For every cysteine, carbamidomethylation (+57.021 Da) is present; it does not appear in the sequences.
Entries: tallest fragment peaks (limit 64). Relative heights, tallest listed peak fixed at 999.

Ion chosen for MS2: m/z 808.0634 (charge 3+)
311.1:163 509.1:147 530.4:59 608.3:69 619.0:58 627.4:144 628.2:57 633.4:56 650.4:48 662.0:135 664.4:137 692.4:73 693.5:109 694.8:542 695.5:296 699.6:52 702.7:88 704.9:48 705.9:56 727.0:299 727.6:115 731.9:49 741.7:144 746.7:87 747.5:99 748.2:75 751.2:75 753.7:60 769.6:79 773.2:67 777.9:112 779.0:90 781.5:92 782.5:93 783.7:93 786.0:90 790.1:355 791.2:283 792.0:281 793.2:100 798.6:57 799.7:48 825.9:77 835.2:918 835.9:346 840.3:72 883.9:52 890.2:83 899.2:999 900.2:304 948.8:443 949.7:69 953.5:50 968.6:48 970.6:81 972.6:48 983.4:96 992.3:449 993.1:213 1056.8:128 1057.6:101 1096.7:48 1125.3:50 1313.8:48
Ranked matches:
1. [Gln->pyro-Glu]-QAQESVKSEAERAGQFYINQR, probability 99%
Mods: cyclisation to pyroglutamate on the N-terminus
Molecular formula: C103H160N32O36
Monoisotopic mass: 2421.1673 Da
Mass error: +0.4 ppm
Matched intensity: 47%
Bond coverage: 13 of 20
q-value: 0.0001
From protein: Small ribosomal subunit protein uS2 (rpsB, P66543)
Precursor neutral mass: 2421.168 Da
Fragment assignments: {"b_3": 311.1, "b_5-H2O": 509.1, "y_4": 530.4, "b_6-H2O": 608.3, "y_17+++": 662.0, "y_5": 693.5, "b_13++": 699.6, "y_18+++": 704.9, "y_12++": 727.0, "y_19+++": 747.5, "y_13-H2O++": 782.5, "y_14-H2O++": 825.9, "y_14++": 835.2, "y_6": 840.3, "y_15-H2O++": 890.2, "y_15++": 899.2, "y_16++": 948.8, "b_9-NH3": 953.5, "y_7": 968.6, "b_9": 970.6, "y_17++": 992.3, "y_18++": 1056.8, "y_9": 1096.7}

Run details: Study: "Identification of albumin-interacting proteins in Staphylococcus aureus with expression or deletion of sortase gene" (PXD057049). Sample: Staphylococcus aureus. Conditions of this sample: genotype: srtA deletion; treatment: albumin bait; extract: albumin pull-down. The digesting enzyme was trypsin. Spectra were recorded on LTQ Orbitrap Elite using CID fragmentation. The fragment scans are low resolution (about ±0.5 m/z).